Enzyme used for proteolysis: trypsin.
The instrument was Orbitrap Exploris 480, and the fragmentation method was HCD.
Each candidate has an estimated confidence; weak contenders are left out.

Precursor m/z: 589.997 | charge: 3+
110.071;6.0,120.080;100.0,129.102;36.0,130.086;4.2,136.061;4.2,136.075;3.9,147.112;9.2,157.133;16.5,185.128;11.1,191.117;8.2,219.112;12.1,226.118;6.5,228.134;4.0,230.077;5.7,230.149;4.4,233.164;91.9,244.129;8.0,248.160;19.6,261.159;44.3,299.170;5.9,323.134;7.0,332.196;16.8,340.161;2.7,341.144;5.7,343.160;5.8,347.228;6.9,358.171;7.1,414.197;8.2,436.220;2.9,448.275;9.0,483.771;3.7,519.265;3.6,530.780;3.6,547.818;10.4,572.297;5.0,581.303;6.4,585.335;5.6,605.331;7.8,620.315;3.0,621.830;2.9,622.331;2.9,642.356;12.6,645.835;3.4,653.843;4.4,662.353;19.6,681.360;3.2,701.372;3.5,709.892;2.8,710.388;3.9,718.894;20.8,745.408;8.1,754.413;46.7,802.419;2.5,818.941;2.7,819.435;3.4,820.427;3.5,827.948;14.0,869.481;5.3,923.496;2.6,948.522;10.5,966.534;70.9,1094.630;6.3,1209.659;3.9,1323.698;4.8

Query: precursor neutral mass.
Computed: 1766.969 Da. Method: (m/z − 1.00728) × 3.

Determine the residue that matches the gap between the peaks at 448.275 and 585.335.
The two peaks differ by 137.060; this matches histidine (H), residue mass 137.059.

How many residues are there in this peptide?
Length: 16 residues.

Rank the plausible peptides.
  LFALNDKPNLGHTVTK (0.99)

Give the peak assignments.
120.080 -> immonium F | 233.164 -> a2 | 966.534 -> y9 | 754.413 -> y14(2+) | 261.159 -> b2 | 129.102 -> y1-H2O | 718.894 -> y13(2+) | 662.353 -> y12(2+) | 248.160 -> y2 | 332.196 -> b3 | 157.133 -> internal AL-CO | 827.948 -> y15(2+) | 642.356 -> y6 | 219.112 -> internal FA | 185.128 -> internal AL | 948.522 -> y9-H2O | 547.818 -> y10(2+) | 147.112 -> y1 | 448.275 -> y4 | 191.117 -> internal FA-CO | 414.197 -> internal ALND | 745.408 -> y14-H2O(2+) | 244.129 -> internal DK | 605.331 -> y11(2+) | 358.171 -> internal NDK | 347.228 -> y3 | 1094.630 -> y10 | 110.071 -> immonium H | 299.170 -> internal ALN | 343.160 -> internal LND | 230.077 -> internal ND | 585.335 -> y5 | 869.481 -> y8 | 1323.698 -> y12 | 230.149 -> y2-H2O | 653.843 -> y12-NH3(2+) | 130.086 -> y1-NH3 | 228.134 -> internal LN | 710.388 -> y13-NH3(2+) | 1209.659 -> y11 | 483.771 -> y9(2+) | 519.265 -> internal PNLGH | 819.435 -> y15-NH3(2+) | 620.315 -> internal PNLGHT | 709.892 -> y13-H2O(2+) | 818.941 -> y15-H2O(2+)